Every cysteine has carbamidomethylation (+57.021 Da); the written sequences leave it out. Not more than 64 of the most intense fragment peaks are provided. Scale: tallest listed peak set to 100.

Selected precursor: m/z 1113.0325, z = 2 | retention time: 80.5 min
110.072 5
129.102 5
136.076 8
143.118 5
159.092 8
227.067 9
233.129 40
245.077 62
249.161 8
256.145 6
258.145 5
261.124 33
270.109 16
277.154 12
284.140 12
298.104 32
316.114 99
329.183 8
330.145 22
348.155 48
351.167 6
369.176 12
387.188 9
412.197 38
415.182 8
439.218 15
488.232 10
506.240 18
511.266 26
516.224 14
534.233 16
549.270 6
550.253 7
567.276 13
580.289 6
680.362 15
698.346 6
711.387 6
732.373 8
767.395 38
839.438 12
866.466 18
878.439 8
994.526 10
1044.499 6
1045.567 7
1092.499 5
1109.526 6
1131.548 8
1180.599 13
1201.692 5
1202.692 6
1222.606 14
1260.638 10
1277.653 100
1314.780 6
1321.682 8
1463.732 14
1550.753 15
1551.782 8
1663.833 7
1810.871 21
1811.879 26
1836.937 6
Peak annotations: y1-H2O = 129.102, Y immonium = 136.076, W immonium = 159.092, b2-H2O = 227.067, int PY-CO = 233.129, b2 = 245.077, int WP-CO = 256.145, y2-H2O = 258.145, int PY = 261.124, int WP = 284.140, b3-H2O = 298.104, b3 = 316.114, int SLQ = 329.183, int PYS-H2O = 330.145, int PYS = 348.155, a4 = 387.188, int PWQ = 412.197, b4 = 415.182, y3 = 439.218, int PWQV = 511.266, int PYSW = 534.233, y4-H2O = 549.270, y4-NH3 = 550.253, y4 = 567.276, y5 = 680.362, int PWQVSL = 711.387, y11++ = 732.373, y6 = 767.395, y7 = 866.466, y8 = 994.526, y9 = 1180.599, y10 = 1277.653, y11 = 1463.732, y12 = 1550.753, y14 = 1810.871, y14 iso1 = 1811.879
Candidate: EDAVPYSWPWQVSLQYEK
How sure: secure, 99%
Modified residues: none
Bond coverage: 13 of 17
Observed mass: 2224.050 Da

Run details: The sample is from Homo sapiens. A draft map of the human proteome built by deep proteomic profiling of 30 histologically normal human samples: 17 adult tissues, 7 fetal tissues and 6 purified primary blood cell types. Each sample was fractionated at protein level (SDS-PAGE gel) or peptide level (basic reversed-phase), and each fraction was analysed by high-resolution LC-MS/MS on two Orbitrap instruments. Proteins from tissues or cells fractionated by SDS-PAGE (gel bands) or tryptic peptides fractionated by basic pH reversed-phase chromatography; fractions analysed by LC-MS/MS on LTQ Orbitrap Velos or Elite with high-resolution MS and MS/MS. Experimental condition: clinical group: histologically normal; time: adult; material: pancreas; extract: basic reversed-phase peptide fractionation; method: basic reversed-phase fractionation, LTQ Orbitrap Elite; fraction: 01. Precursors were fragmented using HCD.